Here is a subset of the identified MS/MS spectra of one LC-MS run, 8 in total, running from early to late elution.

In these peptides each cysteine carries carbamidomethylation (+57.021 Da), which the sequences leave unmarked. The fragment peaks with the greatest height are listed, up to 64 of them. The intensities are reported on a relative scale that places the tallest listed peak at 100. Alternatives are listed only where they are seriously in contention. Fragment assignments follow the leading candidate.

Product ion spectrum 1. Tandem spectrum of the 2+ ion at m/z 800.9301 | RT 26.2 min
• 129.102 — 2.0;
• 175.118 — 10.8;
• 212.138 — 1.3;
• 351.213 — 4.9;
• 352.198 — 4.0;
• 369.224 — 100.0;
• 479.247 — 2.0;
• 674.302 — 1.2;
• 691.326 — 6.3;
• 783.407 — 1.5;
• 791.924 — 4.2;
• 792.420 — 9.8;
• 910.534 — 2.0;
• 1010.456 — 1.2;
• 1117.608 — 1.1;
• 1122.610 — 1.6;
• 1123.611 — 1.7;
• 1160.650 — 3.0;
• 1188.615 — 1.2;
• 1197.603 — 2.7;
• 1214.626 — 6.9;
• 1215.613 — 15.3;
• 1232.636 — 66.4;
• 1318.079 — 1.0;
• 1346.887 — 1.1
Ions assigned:
369.224 y3
1232.636 b11
1215.613 b11-NH3
175.118 y1
792.420 prec-NH3²⁺
1214.626 b11-H2O
691.326 b6
351.213 y3-H2O
791.924 prec-H2O²⁺
352.198 y3-NH3
479.247 b4
910.534 y8
1123.611 y10 isotope
1122.610 y10
674.302 b6-NH3
1117.608 b10
Possible identities: {"QHGRPDVIITDPPR": "high, 90%"}
Intensity explained: 94%

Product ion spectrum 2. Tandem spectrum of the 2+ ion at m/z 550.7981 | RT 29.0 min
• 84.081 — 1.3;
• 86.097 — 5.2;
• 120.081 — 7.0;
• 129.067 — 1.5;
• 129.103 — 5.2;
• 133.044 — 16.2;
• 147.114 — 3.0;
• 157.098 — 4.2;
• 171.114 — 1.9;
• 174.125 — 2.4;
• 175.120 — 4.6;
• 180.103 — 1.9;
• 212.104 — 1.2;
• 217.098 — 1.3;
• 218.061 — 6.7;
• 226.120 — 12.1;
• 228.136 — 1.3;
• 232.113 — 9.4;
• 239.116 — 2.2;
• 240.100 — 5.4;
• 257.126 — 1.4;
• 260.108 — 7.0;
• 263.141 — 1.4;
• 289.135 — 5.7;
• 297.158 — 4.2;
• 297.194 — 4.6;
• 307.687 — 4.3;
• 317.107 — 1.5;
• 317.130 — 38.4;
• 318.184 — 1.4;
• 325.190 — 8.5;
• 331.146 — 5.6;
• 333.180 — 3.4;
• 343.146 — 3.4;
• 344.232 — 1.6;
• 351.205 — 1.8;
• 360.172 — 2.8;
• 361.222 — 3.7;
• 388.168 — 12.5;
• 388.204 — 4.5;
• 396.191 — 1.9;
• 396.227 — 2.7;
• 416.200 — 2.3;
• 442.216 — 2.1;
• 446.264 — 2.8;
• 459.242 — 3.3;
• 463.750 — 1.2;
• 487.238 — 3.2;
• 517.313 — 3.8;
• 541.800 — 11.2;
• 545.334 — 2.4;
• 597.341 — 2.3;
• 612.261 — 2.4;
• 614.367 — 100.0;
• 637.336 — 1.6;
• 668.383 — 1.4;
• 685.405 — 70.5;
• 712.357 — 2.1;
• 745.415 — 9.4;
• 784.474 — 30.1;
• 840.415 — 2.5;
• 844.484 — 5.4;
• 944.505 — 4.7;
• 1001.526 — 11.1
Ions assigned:
614.367 y6
685.405 y7
317.130 b3
784.474 y8
133.044 immonium C(cam)
388.168 GCVA internal
226.120 APG internal
541.800 prec-H2O²⁺
1001.526 y10
232.113 CV-CO internal
325.190 VAPG internal
260.108 CV internal
218.061 GC internal
289.135 a3
331.146 CVA internal
129.103 a2
944.505 y9
175.120 y1
388.204 a4
307.687 y6²⁺
157.098 b2
517.313 y5
361.222 y3
459.242 a5
487.238 b5
597.341 y6-NH3
416.200 b4
171.114 VA internal
668.383 y7-NH3
463.750 y9-H2O²⁺
Possible identities: {"VGCVAPGVSVR": "very high, 99%"}
Intensity explained: 80%

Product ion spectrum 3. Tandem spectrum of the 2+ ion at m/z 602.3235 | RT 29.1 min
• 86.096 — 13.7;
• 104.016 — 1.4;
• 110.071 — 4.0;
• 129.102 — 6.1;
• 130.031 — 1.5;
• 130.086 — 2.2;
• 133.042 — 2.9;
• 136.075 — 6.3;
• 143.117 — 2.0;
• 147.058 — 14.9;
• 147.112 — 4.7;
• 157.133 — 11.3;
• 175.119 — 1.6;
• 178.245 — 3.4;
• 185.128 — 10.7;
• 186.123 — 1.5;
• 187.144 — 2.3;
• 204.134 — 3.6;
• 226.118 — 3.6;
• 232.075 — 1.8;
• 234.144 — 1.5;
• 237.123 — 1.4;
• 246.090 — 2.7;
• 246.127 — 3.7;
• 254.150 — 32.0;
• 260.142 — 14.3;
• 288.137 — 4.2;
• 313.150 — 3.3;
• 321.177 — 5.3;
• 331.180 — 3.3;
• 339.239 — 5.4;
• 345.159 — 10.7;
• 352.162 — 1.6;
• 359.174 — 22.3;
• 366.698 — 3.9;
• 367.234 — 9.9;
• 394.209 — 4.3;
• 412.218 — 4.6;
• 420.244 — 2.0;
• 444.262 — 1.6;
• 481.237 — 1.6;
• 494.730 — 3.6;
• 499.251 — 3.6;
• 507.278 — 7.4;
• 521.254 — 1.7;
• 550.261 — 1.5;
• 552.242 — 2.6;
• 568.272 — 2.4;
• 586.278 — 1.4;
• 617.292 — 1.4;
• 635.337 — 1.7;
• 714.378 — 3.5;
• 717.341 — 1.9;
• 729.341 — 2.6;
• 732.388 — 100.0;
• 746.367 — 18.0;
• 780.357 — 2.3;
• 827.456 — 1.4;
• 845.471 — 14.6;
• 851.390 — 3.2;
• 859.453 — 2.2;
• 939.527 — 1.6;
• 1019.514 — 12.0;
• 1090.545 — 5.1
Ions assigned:
86.096 immonium L/I
1019.514 y9
157.133 a2
345.159 b3
185.128 b2
129.102 y1-H2O
321.177 y3
1090.545 y10
147.112 y1
133.042 immonium C(cam)
130.086 y1-NH3
234.144 y2
Possible identities: {"IACIPQSLSSK": "very high, 99%"}
Intensity explained: 20%

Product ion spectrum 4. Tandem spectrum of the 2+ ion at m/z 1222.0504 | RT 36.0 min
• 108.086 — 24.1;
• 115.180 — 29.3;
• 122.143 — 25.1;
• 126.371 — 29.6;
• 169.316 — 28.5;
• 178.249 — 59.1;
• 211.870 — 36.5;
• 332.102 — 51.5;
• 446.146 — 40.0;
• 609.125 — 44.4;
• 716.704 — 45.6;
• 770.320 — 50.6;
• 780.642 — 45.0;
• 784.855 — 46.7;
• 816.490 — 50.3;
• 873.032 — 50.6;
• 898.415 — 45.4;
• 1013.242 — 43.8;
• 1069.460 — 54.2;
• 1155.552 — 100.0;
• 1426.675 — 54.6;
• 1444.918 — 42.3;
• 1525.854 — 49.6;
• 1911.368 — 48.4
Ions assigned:
1155.552 y10
1426.675 y13
332.102 b3
770.320 y6
898.415 y7
446.146 b4
Possible identities: {"NCGNLSEIEGVDGTVKYDDETK": "high, 90%"}
Intensity explained: 31%

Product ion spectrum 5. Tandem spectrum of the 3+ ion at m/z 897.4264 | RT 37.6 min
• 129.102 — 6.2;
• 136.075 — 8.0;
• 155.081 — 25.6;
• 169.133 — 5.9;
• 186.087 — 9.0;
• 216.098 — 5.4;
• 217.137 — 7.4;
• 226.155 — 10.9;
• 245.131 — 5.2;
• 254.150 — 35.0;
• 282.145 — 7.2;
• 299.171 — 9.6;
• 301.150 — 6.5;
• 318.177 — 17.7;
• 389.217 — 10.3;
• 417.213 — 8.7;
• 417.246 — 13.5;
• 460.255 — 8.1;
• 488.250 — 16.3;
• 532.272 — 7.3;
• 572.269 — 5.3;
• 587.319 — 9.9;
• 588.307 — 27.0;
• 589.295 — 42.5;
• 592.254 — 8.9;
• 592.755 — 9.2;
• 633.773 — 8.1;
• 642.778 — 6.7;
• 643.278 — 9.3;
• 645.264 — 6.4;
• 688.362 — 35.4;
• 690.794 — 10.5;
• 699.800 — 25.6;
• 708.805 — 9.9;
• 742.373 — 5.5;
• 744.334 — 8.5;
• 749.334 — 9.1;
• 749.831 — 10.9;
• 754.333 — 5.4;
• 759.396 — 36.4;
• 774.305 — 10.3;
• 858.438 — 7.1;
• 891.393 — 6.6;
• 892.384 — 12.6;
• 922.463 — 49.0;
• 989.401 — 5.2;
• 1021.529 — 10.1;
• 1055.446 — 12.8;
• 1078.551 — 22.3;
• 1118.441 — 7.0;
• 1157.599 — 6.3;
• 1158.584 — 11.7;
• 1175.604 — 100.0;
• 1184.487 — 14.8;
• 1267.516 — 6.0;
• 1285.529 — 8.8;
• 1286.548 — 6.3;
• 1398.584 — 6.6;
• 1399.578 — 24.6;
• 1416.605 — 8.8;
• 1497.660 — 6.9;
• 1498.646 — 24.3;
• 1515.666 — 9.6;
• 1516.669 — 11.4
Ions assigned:
1175.604 y12
922.463 y9
589.295 y6
759.396 y8
688.362 y7
254.150 VPG internal
588.307 y12²⁺
699.800 b12-H2O²⁺
155.081 PG internal
1399.578 b12-NH3
1498.646 b13-NH3
1078.551 y11
318.177 y3
488.250 PGVYA internal
1184.487 b10-NH3
417.246 y4
1055.446 b9-NH3
892.384 b8-NH3
1158.584 y12-NH3
1516.669 b13 isotope
749.831 b13-NH3²⁺
1021.529 y10
587.319 PGVYAV internal
708.805 b12²⁺
1515.666 b13
299.171 b3
643.278 b11-H2O²⁺ isotope
592.755 b10-H2O²⁺ isotope
749.334 b13-H2O²⁺
186.087 b2
592.254 b10-H2O²⁺
1285.529 b11-NH3
1416.605 b12
417.213 PGVY internal
136.075 immonium Y
532.272 y5
282.145 b3-NH3
1497.660 b13-H2O
642.778 b11-H2O²⁺
1398.584 b12-H2O
891.393 b8-H2O
301.150 y3-NH3
1157.599 y12-H2O
129.102 y1-H2O
742.373 y8-NH3
216.098 TN internal
754.333 b7-H2O
572.269 y6-NH3
Possible identities: {"QGIETNEHYETNVPGVYAVGDVNGK": "very high, 99%"}
Intensity explained: 86%

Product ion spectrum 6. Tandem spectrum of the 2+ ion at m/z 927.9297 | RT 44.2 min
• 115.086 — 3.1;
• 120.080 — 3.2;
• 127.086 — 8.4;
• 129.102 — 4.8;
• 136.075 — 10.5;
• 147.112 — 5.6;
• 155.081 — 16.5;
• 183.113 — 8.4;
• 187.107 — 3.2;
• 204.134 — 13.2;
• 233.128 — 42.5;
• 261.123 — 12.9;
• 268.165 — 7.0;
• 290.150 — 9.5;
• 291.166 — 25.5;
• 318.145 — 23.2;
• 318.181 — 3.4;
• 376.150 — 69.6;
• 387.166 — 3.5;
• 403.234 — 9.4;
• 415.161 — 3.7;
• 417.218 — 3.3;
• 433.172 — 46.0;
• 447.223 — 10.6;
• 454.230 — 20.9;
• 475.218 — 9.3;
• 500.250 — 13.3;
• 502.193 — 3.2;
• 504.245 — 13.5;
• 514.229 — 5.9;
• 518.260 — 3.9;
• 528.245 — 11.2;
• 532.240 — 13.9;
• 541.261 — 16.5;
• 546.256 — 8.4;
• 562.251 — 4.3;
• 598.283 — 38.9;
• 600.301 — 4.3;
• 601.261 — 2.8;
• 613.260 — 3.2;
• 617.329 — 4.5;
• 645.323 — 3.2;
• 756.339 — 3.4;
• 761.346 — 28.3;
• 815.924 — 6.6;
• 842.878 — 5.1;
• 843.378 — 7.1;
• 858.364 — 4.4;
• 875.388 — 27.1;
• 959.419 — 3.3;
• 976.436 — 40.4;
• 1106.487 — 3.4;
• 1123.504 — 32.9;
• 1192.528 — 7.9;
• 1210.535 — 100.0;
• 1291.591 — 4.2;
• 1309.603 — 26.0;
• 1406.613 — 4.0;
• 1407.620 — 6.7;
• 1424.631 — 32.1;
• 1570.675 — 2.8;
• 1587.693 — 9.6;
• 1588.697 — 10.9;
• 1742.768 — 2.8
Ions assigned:
1210.535 y11
376.150 PYD internal
433.172 GPYD internal
233.128 PY-CO internal
976.436 y9
598.283 y6
1123.504 y10
1424.631 y13
761.346 y7
875.388 y8
1309.603 y12
291.166 y3
318.145 GPY internal
454.230 y4
541.261 y5
155.081 GP internal
204.134 y2
261.123 PY internal
528.245 b5-H2O
1588.697 y14 isotope
136.075 immonium Y
1587.693 y14
475.218 PYDV internal
127.086 GP-CO internal
546.256 b5
1192.528 y11-H2O
843.378 y15²⁺ isotope
268.165 b3
1407.620 y13-H2O isotope
147.112 y1
842.878 y15²⁺
129.102 y1-H2O
617.329 a6
858.364 y8-NH3
562.251 y10²⁺
1291.591 y12-H2O
1406.613 y13-H2O
518.260 a5
1106.487 y10-NH3
645.323 b6
187.107 y2-NH3
120.080 immonium F
1570.675 y14-NH3
Possible identities: {"IGPYDVSFTNYGSYSGK": "very high, 99%"}
Intensity explained: 85%

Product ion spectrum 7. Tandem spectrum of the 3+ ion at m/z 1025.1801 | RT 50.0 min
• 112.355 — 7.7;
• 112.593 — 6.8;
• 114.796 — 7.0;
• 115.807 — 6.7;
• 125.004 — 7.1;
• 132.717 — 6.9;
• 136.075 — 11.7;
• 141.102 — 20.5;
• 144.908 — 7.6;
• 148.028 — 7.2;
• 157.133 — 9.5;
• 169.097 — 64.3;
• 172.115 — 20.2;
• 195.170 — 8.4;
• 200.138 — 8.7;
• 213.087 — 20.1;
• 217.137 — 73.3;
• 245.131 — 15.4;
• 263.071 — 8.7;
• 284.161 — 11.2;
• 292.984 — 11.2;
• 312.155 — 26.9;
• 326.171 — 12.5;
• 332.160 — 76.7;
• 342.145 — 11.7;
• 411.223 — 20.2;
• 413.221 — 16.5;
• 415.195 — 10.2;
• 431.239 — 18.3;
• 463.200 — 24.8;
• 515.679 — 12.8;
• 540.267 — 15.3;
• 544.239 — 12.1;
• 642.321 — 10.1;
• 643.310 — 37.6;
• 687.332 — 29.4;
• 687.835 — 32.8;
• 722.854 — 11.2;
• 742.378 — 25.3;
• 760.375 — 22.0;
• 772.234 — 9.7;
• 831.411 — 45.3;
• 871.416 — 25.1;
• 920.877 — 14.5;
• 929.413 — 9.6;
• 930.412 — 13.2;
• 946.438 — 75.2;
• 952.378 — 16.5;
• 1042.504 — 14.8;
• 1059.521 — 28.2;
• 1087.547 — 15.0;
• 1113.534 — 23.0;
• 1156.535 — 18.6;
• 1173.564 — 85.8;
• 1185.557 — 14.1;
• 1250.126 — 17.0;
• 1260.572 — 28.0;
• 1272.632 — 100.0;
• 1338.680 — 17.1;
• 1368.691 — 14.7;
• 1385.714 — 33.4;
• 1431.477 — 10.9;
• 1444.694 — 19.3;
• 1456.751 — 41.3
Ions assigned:
1272.632 y11
1173.564 y10
332.160 PAY internal
946.438 y8
217.137 a2
169.097 PA internal
831.411 y7
1456.751 y13
643.310 PAYPDV internal
1385.714 y12
1059.521 y9
312.155 PDV internal
760.375 y6
141.102 PA-CO internal
411.223 PDVV internal
213.087 PD internal
1156.535 y10-NH3
431.239 y3
413.221 b4
245.131 b2
540.267 PDVVE internal
1042.504 y9-NH3
1368.691 y12-NH3
544.239 PAYPD internal
136.075 immonium Y
929.413 y8-NH3
Possible identities: {"MIPAYPDVVETSSNLAIVNIDANNTHFK": "high, 90%"}
Intensity explained: 63%

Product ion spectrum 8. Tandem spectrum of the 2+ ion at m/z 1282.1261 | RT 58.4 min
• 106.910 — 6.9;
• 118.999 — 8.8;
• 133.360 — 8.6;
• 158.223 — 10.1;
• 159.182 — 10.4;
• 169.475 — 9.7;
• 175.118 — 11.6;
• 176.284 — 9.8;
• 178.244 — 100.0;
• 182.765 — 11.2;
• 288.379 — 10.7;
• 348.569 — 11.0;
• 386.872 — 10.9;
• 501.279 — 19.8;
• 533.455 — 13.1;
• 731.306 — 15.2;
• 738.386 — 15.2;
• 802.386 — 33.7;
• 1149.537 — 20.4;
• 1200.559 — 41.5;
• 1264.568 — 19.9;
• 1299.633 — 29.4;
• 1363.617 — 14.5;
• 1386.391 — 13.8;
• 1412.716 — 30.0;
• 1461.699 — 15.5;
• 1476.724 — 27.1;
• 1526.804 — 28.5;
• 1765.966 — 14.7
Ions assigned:
1200.559 y11-CH4SO
802.386 y7
1412.716 y13-CH4SO
1299.633 y12-CH4SO
1476.724 y13
1149.537 y10
1264.568 y11
501.279 y4
738.386 y7-CH4SO
1363.617 y12
175.118 y1
Possible identities: {"VLNMADGCLLLVDAFEGPM[+15.9949]PQTR": "high, 90%"}
Intensity explained: 46%

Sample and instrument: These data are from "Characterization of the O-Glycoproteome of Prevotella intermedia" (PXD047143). Organism(s): Prevotella intermedia ATCC 25611 = DSM 20706. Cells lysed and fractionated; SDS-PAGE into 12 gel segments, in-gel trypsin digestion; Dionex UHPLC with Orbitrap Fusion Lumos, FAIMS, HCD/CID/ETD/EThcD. Conditions of this sample: strain: ATCC 25611. The protease here was trypsin. MS used: Orbitrap Fusion Lumos.